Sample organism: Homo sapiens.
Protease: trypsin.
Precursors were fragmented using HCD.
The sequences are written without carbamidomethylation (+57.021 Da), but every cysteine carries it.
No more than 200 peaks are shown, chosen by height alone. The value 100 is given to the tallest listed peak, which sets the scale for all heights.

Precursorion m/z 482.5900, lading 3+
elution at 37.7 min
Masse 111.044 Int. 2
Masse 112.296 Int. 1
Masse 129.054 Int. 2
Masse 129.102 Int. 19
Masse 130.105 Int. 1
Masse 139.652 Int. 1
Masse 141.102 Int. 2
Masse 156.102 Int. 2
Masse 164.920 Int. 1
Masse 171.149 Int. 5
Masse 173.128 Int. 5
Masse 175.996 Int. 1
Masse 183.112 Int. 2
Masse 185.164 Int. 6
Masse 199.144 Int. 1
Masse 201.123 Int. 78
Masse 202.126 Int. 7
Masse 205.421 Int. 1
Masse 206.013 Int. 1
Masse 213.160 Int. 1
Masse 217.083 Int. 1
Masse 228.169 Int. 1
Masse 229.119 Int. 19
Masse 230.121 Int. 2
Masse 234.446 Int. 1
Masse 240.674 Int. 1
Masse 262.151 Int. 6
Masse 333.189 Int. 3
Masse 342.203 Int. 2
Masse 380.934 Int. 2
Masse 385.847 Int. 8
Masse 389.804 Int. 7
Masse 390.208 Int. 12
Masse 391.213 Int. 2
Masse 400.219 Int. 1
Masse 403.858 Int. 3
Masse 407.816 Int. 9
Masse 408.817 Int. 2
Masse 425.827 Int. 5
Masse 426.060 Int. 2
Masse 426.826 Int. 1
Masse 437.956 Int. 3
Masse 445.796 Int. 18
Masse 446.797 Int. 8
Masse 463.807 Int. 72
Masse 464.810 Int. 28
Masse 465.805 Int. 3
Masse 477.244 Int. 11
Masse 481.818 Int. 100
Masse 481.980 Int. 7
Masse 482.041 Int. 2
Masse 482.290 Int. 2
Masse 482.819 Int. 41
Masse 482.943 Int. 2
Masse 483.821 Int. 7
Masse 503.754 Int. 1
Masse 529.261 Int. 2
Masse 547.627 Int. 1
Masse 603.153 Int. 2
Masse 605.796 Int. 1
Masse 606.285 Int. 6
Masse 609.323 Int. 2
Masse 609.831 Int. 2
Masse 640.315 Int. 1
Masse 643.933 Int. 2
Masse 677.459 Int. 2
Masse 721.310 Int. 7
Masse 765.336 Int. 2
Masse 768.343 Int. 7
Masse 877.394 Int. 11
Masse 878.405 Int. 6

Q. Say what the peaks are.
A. 201.123 (a2), 229.119 (b2), 390.208 (y4), 877.394 (y9), 477.244 (y5), 202.126 (a2 iso1), 721.310 (y7), 262.151 (y2), 878.405 (y9 iso1), 606.285 (y6), 185.164 (int. LV-CO), 333.189 (y3), 342.203 (b3), 609.323 (y12^2+), 391.213 (y4 iso1), 230.121 (b2 iso1), 400.219 (int. KGVD), 228.169 (int. VK), 217.083 (int. ES), 213.160 (int. LV)

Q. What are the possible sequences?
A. DILVKGVDESGASR - very strong, 99%

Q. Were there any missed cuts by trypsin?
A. n = 1; after K5.

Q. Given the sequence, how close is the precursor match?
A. The m/z calculates to 482.5913, so the error is -2.8 ppm.

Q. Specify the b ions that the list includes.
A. b2 and b3.